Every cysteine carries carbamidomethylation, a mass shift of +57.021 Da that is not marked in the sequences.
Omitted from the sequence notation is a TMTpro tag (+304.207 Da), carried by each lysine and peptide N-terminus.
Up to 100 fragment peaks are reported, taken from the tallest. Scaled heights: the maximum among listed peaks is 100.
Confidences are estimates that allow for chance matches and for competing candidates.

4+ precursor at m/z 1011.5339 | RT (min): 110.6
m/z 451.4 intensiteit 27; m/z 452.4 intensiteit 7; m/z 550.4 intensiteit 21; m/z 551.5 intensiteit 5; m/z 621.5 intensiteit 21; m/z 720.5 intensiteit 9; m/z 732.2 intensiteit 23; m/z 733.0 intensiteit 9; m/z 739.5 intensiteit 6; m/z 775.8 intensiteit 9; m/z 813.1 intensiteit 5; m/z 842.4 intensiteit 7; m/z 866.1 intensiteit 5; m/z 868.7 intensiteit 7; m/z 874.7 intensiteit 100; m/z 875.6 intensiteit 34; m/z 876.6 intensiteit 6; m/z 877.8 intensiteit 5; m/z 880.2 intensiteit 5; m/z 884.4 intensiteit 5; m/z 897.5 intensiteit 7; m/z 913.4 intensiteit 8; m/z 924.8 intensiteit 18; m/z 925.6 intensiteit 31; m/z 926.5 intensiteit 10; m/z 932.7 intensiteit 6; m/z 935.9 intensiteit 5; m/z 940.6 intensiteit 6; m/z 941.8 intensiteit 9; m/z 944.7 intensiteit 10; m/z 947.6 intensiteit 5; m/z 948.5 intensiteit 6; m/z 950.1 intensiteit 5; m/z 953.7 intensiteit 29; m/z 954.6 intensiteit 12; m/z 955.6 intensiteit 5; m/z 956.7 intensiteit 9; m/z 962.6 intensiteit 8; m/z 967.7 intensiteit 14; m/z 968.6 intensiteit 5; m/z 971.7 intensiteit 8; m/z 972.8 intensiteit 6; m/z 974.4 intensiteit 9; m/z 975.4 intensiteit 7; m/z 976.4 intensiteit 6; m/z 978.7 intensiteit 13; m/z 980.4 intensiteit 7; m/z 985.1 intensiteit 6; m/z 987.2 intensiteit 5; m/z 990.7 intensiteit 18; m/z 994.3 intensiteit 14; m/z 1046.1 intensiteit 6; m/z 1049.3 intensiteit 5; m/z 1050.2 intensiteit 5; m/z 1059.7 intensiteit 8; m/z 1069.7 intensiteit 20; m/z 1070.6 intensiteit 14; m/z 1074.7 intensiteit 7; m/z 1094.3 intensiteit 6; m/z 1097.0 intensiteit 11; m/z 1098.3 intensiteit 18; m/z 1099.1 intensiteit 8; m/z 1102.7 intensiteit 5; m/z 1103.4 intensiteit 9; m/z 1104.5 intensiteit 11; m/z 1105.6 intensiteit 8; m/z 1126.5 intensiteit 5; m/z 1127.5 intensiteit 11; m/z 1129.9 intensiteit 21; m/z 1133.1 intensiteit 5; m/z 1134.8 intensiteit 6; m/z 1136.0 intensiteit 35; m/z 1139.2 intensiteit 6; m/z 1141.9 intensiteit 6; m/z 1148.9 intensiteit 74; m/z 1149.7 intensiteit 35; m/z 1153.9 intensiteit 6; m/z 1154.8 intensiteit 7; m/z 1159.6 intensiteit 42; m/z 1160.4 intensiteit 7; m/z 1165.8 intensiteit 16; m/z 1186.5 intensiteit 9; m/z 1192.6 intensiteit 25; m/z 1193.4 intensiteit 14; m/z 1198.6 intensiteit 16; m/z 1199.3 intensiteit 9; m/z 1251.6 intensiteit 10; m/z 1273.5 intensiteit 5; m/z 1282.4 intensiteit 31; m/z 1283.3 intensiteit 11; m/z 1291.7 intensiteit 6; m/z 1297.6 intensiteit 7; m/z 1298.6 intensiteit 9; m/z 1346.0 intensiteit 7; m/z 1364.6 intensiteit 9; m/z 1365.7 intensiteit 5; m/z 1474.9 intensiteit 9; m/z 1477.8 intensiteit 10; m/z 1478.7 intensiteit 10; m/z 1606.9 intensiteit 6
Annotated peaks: {"y1 +K": 451.4, "y2 +V": 550.4, "y3 +A": 621.5, "y4 +V": 720.5, "y12 2+": 732.2, "y13 2+ +S": 775.8, "y15 2+ +PT": 874.7, "y17 2+ +GT": 953.7, "y19 2+ +EL": 1074.7, "y20 2+ +C": 1154.8, "b7": 1104.5, "b8 +F": 1251.6, "b9 +L": 1364.6, "b10 +L": 1477.8, "b11 +E": 1606.9, "b15 2+": 1069.7, "b16 2+ +G": 1098.3, "b17 2+ +T": 1148.9, "y6-H2O": 962.6, "y7-H2O": 1059.7, "y17-H2O 2+": 944.7, "b20-H2O 2+": 1282.4, "b25-H2O 2+": 1474.9, "y1 M+1": 452.4, "y2 M+1": 551.5, "b7 M+1": 1105.6, "b9 M+1": 1365.7, "b10 M+1": 1478.7}
Candidate: VLEDEDVFLLEECELGTPTSPGSGSPFLVAVK
Confidence in the match: 99%
PTMs: only the fixed ones | Formula: C169[13C]14H290N36[15N]4O59S | Precursor error: +1.8 ppm | Bond coverage: 16 of 31 | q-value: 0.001 | Observed mass: 4042.106 Da | Residues the ladder does not order: V1-V7, E14-L15, P18-T19, P21-L28

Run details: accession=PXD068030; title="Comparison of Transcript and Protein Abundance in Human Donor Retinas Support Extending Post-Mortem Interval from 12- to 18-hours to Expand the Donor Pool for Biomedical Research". Organism(s): Homo sapiens. Sample details: material: retina (macular punch inferior to fovea); mixed in multiplex: post-mortem interval 12 h and 18 h, 7 donors; fraction: high pH fraction 26% acetonitrile. Proteolysis was carried out with trypsin. Instrument = Orbitrap Eclipse; fragmentation = CID. Fragment m/z values are accurate only to about 0.5.